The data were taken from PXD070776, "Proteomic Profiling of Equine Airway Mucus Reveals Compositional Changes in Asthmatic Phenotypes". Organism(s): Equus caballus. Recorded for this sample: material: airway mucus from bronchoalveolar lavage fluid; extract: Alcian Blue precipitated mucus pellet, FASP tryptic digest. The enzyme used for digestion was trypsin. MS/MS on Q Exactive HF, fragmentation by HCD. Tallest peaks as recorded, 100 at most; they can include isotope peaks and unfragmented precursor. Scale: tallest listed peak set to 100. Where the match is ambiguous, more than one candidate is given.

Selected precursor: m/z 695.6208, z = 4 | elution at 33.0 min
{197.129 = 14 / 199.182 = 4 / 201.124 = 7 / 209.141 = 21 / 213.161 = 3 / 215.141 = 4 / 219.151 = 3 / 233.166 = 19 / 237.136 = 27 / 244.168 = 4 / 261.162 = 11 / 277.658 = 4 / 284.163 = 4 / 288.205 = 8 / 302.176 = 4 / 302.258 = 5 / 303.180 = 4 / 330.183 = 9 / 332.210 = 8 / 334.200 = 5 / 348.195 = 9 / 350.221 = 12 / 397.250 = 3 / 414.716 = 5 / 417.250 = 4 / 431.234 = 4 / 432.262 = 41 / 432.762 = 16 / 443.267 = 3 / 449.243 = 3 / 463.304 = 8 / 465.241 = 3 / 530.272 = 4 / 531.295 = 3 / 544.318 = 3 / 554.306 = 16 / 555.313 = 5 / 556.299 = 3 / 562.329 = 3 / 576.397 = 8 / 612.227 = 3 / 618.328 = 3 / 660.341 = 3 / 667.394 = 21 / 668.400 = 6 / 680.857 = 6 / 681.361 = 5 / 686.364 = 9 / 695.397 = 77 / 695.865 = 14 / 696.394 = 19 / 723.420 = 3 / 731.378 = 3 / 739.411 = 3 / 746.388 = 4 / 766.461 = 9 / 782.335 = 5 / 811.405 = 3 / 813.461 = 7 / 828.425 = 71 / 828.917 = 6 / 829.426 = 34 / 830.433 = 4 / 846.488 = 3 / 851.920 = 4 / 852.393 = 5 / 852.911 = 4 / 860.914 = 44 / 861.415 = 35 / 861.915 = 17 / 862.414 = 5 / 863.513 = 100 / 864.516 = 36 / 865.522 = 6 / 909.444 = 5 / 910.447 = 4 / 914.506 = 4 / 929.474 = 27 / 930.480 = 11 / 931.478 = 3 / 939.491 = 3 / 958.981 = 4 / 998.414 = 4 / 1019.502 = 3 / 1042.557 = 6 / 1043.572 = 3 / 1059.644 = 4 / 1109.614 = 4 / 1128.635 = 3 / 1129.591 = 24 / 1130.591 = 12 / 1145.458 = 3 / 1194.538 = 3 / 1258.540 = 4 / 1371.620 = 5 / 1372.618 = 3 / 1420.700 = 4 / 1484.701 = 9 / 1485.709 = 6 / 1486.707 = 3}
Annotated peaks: 197.129 internal PV; 209.141 a(2); 213.161 internal VI; 237.136 b(2); 277.658 y(4)(2+); 288.205 y(2); 332.210 b(3)-H2O; 334.200 y(5)(2+); 350.221 b(3); 417.250 y(3); 432.262 y(7)(2+); 432.762 y(7)(2+) iso1; 463.304 b(4); 554.306 y(4); 555.313 y(4) iso1; 576.397 b(5); 667.394 y(5); 668.400 y(5) iso1; 680.857 b(12)(2+); 681.361 b(12)(2+) iso1; 723.420 b(6); 746.388 b(13)(2+); 766.461 y(6); 846.488 y(7)-NH3; 851.920 b(16)-H2O(2+); 852.393 b(16)-NH3(2+); 860.914 b(16)(2+); 861.415 b(16)(2+) iso1; 861.915 b(16)(2+) iso2; 862.414 b(16)(2+) iso3; 863.513 y(7); 864.516 y(7) iso1; 865.522 y(7) iso2; 909.444 b(17)(2+); 939.491 b(8); 958.981 b(18)(2+); 1059.644 y(9); 1109.614 b(10)
First choice: HVILLM[+15.9949]TDGLHNMGGDPVPVIHEIR [confident, 99%]
Modified residues: oxidation on M6; Mass error: +8.3 ppm; Backbone bonds with an ion: 17 of 24; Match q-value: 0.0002; From protein: Complement factor B (CFB, A0A3Q2IDD2); Position in protein: 382-406; Stretches of unproven order: H1-V2, T7-D8, G9-L10, H11-N12, G14-D16, I24-R25